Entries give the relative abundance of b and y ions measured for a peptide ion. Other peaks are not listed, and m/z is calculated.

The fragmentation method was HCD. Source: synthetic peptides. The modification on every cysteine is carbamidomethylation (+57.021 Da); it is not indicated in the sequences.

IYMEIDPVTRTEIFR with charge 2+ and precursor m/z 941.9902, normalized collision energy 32
[175.119, 8] [y1]|[277.155, 7] [b2]
[322.187, 1] [y2]|[408.195, 1] [b3]
[435.271, 3] [y3]|[537.238, 3] [b4]
[559.819, 100] [y9^2]|[617.333, 2] [y10^2]
[673.875, 3] [y11^2]|[765.349, 2] [b6]
[885.448, 1] [y14^2]|[1118.632, 2] [y9]
[1233.659, 1] [y10]|[1448.709, 3] [b12]

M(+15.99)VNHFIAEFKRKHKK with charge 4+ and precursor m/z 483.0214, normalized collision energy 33
[147.113, 31] [y1]|[247.111, 3] [b2]
[275.208, 10] [y2]|[324.547, 3] [y7^3]
[361.154, 7] [b3]|[391.240, 2] [y9^3]
[412.267, 8] [y3]|[412.783, 2] [y6^2]
[486.317, 16] [y7^2]|[498.213, 9] [b4]
[523.644, 11] [y12^3]|[550.838, 17] [y8^2]
[553.260, 6] [b9^2]|[561.658, 16] [y13^3]
[586.357, 100] [y9^2]|[594.681, 7] [y14^3]
[642.899, 43] [y10^2]|[645.281, 4] [b5]
[716.433, 18] [y11^2]|[784.962, 6] [y12^2]
[971.626, 3] [y7]

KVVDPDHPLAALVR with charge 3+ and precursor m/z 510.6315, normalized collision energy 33
[175.119, 31] [y1]|[228.171, 9] [b2]
[274.187, 4] [y2]|[321.719, 1] [y6^2]
[327.239, 4] [b3]|[370.245, 45] [y7^2]
[387.271, 5] [y3]|[396.206, 13] [b7^2]
[438.774, 31] [y8^2]|[442.266, 20] [b4]
[458.309, 14] [y4]|[496.288, 5] [y9^2]
[501.274, 6] [b9^2]|[529.346, 54] [y5]
[539.319, 1] [b5]|[544.814, 100] [y10^2]
[572.311, 4] [b11^2]|[602.328, 29] [y11^2]
[642.430, 27] [y6]|[651.862, 39] [y12^2]
[654.346, 14] [b6]|[701.396, 30] [y13^2]
[739.482, 96] [y7]|[791.405, 16] [b7]
[876.541, 6] [y8]|[991.568, 2] [y9]
[1088.621, 6] [y10]|[1203.648, 2] [y11]

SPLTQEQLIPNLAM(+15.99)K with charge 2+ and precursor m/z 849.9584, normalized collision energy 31
[147.113, 4] [y1]|[185.092, 15] [b2]
[294.148, 13] [y2]|[298.176, 12] [b3]
[365.185, 13] [y3]|[399.224, 11] [b4]
[478.269, 5] [y4]|[527.282, 8] [b5]
[592.312, 3] [y5]|[656.325, 10] [b6]
[689.365, 100] [y6]|[784.384, 10] [b7]
[802.449, 16] [y7]|[806.442, 1] [y14^2]
[897.468, 15] [b8]|[915.533, 9] [y8]
[1010.552, 10] [b9]|[1043.592, 5] [y9]
[1172.634, 7] [y10]|[1221.647, 1] [b11]
[1300.693, 5] [y11]|[1401.741, 6] [y12]
[1514.825, 2] [y13]

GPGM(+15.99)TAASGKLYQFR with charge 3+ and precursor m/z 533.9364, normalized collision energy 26
[155.081, 22] [b2]|[175.119, 10] [y1]
[212.103, 9] [b3]|[359.138, 13] [b4]
[363.700, 4] [y5^2]|[427.748, 4] [y6^2]
[450.246, 9] [y3]|[494.250, 11] [b11^2]
[499.775, 10] [y8^2]|[535.293, 23] [y9^2]
[570.812, 29] [y10^2]|[613.309, 36] [y4]
[621.336, 64] [y11^2]|[694.853, 16] [y12^2]
[723.364, 100] [y13^2]|[726.393, 19] [y5]
[874.409, 5] [b10]

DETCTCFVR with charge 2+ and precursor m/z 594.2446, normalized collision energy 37
[175.119, 64] [y1]|[245.077, 70] [b2]
[274.187, 19] [y2]|[291.147, 2] [y4^2]
[346.124, 9] [b3]|[421.256, 31] [y3]
[421.686, 6] [y6^2]|[581.286, 56] [y4]
[682.334, 100] [y5]|[842.365, 75] [y6]
[943.412, 69] [y7]

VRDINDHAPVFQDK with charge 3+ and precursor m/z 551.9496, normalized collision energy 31
[147.113, 11] [y1]|[256.177, 1] [b2]
[262.140, 9] [y2]|[299.669, 1] [b5^2]
[318.671, 1] [y5^2]|[357.182, 3] [b6^2]
[367.198, 19] [y6^2]|[371.204, 3] [b3]
[390.198, 7] [y3]|[402.716, 6] [y7^2]
[425.712, 100] [b7^2]|[461.230, 55] [b8^2]
[471.246, 5] [y8^2]|[484.288, 2] [b4]
[509.757, 6] [b9^2]|[528.759, 1] [y9^2]
[537.267, 21] [y4]|[559.291, 15] [b10^2]
[585.781, 1] [y10^2]|[598.331, 4] [b5]
[632.825, 6] [b11^2]|[636.335, 6] [y5]
[642.323, 2] [y11^2]|[696.855, 4] [b12^2]
[699.836, 2] [y12^2]|[713.358, 55] [b6]
[733.388, 84] [y6]|[754.368, 6] [b13^2]
[804.425, 16] [y7]|[850.417, 7] [b7]
[921.454, 11] [b8]|[941.484, 1] [y8]
[1264.643, 1] [b11]

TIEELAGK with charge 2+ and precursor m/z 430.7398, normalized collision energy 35
[147.113, 84] [y1]|[204.134, 57] [y2]
[215.139, 35] [b2]|[275.171, 45] [y3]
[380.216, 7] [y7^2]|[388.255, 26] [y4]
[517.298, 20] [y5]|[646.341, 100] [y6]

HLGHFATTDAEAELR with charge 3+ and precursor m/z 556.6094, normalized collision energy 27
[175.119, 8] [y1]|[223.119, 7] [b4^2]
[251.150, 15] [b2]|[288.203, 30] [y2]
[296.653, 73] [b5^2]|[308.172, 5] [b3]
[332.172, 100] [b6^2]|[344.685, 3] [y6^2]
[382.696, 44] [b7^2]|[402.198, 5] [y7^2]
[417.246, 20] [y3]|[433.219, 12] [b8^2]
[445.231, 56] [b4]|[452.722, 6] [y8^2]
[488.283, 51] [y4]|[490.733, 91] [b9^2]
[503.246, 7] [y9^2]|[526.251, 32] [b10^2]
[538.765, 1] [y10^2]|[590.773, 25] [b11^2]
[592.299, 12] [b5]|[612.299, 1] [y11^2]
[617.325, 47] [y5]|[626.291, 9] [b12^2]
[663.336, 22] [b6]|[680.828, 2] [y12^2]
[688.362, 52] [y6]|[690.813, 4] [b13^2]
[709.339, 6] [y13^2]|[764.384, 7] [b7]
[765.881, 7] [y14^2]|[803.389, 56] [y7]
[865.432, 1] [b8]|[904.437, 39] [y8]
[980.458, 5] [b9]|[1005.485, 41] [y9]
[1051.496, 3] [b10]|[1076.522, 11] [y10]
[1223.590, 2] [y11]

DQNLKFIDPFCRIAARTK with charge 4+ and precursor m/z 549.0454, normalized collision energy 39
[147.113, 4] [y1]|[244.093, 12] [b2]
[248.160, 1] [y2]|[300.161, 1] [b5^2]
[358.136, 7] [b3]|[404.262, 1] [y3]
[407.229, 8] [y10^3]|[408.264, 1] [y7^2]
[471.220, 4] [b4]|[475.299, 2] [y4]
[488.279, 8] [y8^2]|[561.814, 16] [y9^2]
[574.987, 2] [y14^3]|[597.307, 1] [b15^3]
[599.315, 1] [b5]|[610.340, 100] [y10^2]
[667.854, 11] [y11^2]|[724.396, 7] [y12^2]
[746.383, 6] [b6]|[797.930, 12] [y13^2]
[861.977, 4] [y14^2]